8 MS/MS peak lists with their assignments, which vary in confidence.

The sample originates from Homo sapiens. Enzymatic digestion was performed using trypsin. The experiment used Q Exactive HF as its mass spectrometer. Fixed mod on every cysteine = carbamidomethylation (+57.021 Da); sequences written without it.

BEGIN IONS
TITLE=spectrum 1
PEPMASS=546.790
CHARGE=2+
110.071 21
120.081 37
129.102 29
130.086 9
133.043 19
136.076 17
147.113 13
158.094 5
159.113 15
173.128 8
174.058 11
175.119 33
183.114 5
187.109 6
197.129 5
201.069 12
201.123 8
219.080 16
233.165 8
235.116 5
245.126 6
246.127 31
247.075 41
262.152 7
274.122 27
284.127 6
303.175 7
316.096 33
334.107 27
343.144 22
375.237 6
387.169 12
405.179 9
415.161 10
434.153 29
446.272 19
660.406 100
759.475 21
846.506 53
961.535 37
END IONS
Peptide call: [Acetyl]-M[Oxidation]GSALLSLSR, fairly confident
Peaks accounted for:
846.506: y8
247.075: b2
316.096: b3-H2O
175.119: y1
334.107: b3
759.475: y7
219.080: a2
262.152: y2
245.126: y2-NH3
375.237: y3
158.094: y1-NH3

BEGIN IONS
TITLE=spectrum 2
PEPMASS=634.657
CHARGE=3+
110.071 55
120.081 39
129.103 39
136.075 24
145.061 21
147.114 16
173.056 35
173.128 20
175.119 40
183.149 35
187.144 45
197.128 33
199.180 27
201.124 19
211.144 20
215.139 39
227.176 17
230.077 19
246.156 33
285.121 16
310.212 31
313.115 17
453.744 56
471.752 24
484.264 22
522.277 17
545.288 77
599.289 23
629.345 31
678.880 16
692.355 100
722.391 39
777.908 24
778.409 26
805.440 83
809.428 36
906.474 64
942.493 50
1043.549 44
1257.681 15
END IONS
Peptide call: N[Deamidated]GGTQSVTLTHLFPLCR, confident
Peaks accounted for:
692.355: y5
805.440: y6
545.288: y4
110.071: H immonium
942.493: y7
187.144: TL-CO internal
1043.549: y8
175.119: y1
215.139: TL internal
722.391: y12^2
120.081: F immonium
183.149: PL-CO internal
173.056: b2
197.128: TL-H2O internal
629.345: y10^2
778.409: y13-NH3^2+i
471.752: y7^2
777.908: y13-NH3^2
145.061: a2
173.128: VT-CO internal
211.144: PL internal
201.124: VT internal
230.077: b3
313.115: b4-H2O
522.277: y8^2
678.880: y11^2
1257.681: y10

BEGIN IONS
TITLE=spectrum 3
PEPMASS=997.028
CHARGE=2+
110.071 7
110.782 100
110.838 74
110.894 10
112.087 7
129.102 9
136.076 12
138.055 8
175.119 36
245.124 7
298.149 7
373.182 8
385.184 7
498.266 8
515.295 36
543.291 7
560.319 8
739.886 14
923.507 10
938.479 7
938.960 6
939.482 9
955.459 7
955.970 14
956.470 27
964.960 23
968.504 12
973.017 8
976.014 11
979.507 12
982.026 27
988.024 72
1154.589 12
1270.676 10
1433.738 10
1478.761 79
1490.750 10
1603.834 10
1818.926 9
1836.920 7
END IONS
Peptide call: LSSARPGGLGSSSLYGLGASR, fairly confident
Peaks accounted for:
1478.761: y16
988.024: p-H2O^2
175.119: y1
515.295: b5
739.886: y16^2
136.076: Y immonium
1154.589: y12
1603.834: b17
1490.750: b16
1433.738: b15
1270.676: b14
923.507: y9
1818.926: b20
373.182: y4-NH3
498.266: b5-NH3
560.319: y6
543.291: y6-NH3
245.124: y2-NH3
112.087: R-NH3 immonium

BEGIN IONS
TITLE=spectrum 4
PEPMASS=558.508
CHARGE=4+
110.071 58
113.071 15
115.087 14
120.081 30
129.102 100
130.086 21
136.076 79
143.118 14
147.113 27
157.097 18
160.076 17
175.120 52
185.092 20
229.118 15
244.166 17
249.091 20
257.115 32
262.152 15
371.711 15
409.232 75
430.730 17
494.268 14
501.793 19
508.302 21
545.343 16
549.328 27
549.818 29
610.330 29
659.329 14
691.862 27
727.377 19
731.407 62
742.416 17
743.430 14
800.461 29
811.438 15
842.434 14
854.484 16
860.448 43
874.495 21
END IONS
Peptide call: M[Oxidation]TTTSAAAYGTHLS[Phospho]PHVPHR, fairly confident
Peaks accounted for:
136.076: Y immonium
409.232: y3
110.071: H immonium
175.120: y1
610.330: y11-H3PO4^2
691.862: y12-H3PO4^2
508.302: y4
185.092: b2-CH4SO
249.091: b2
727.377: y13-H3PO4^2
742.416: y6
371.711: y6^2
811.438: y7-H3PO4

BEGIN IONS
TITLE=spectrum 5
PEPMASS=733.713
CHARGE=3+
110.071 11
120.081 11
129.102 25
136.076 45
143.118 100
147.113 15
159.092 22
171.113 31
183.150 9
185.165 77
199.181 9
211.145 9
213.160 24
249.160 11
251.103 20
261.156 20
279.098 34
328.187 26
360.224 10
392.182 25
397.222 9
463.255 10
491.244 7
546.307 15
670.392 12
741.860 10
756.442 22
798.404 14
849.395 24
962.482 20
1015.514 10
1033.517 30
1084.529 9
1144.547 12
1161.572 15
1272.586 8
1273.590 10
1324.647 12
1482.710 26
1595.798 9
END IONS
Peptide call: AVDDLNLHSYSNLPIWVNK picked at isotope +1, leaning / AVDDLN[Deamidated]LHSYSNLPIWVNK, doubtful / AVDDLNLHSYSN[Deamidated]LPIWVNK, doubtful
Peaks accounted for for the first candidate:
143.118: a2
136.076: Y immonium
171.113: b2
129.102: y1-H2O
159.092: W immonium
756.442: y6
261.156: y2
546.307: y4
147.113: y1
110.071: H immonium
360.224: y3
397.222: PIW internal

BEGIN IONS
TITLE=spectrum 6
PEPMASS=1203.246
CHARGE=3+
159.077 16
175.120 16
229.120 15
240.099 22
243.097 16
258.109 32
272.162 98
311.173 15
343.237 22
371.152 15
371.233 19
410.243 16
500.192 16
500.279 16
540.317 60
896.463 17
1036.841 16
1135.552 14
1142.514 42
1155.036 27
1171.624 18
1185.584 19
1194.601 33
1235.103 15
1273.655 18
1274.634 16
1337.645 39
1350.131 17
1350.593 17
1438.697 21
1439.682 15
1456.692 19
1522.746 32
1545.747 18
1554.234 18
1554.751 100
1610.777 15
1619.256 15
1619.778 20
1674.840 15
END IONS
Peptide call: TGLVEPVNVVDN[Deamidated]GDGTHTVTYTPSQEGPYM[Oxidation]VSVK, leaning
Peaks accounted for:
1554.751: y29^2
272.162: b3
1337.645: y12
258.109: QE internal
1522.746: y29-CH4SO^2
343.237: a4
240.099: QE-H2O internal
1438.697: y13
1456.692: y27^2
1185.584: y22^2
371.233: b4
1545.747: y29-H2O^2
1273.655: y12-CH4SO
1350.131: y25^2
896.463: y8
159.077: b2
500.279: b5
410.243: PVNV internal
1619.256: y30^2
1610.777: y30-NH3^2
229.120: VE internal
311.173: PVN internal
1135.552: y10-H2O

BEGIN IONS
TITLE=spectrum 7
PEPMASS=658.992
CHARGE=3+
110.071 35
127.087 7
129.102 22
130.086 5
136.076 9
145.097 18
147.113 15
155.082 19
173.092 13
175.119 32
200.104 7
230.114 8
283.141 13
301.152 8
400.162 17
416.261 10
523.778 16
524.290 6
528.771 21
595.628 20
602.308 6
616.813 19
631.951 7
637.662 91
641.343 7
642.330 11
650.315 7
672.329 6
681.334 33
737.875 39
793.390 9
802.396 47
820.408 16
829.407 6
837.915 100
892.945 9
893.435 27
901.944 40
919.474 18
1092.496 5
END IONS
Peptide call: ATQAEIEADRSYQHSLR, confident
Peaks accounted for:
837.915: y14^2
802.396: y13^2
901.944: y15^2
737.875: y12^2
110.071: H immonium
681.334: y11^2
175.119: y1
893.435: y15-NH3^2
155.082: b2-H2O
616.813: y10^2
145.097: a2
523.778: y8^2
283.141: b3-H2O
173.092: b2
793.390: y13-H2O^2
892.945: y15-H2O^2
136.076: Y immonium
301.152: b3
230.114: TQ internal
200.104: QA internal
672.329: y11-H2O^2
829.407: y14-NH3^2

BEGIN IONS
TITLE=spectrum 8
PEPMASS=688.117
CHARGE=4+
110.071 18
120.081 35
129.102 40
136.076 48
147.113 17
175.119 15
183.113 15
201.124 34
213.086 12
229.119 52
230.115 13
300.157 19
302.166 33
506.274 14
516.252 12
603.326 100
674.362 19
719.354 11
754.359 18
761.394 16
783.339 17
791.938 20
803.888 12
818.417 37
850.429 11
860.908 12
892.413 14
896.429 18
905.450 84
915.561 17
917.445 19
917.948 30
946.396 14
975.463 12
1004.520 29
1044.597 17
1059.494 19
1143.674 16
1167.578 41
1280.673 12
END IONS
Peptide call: KALHEGVGSGSGSPDGAVVQ[Deamidated]GLVEKLEK, tentative
Peaks accounted for:
1167.578: b13
129.102: y1-H2O
917.948: b20^2
791.938: y15^2
300.157: Q[Deamidated]GL internal
110.071: H immonium
754.359: b17^2
1044.597: y9
147.113: y1
915.561: y8
1143.674: y10
183.113: b2-NH3
803.888: b18^2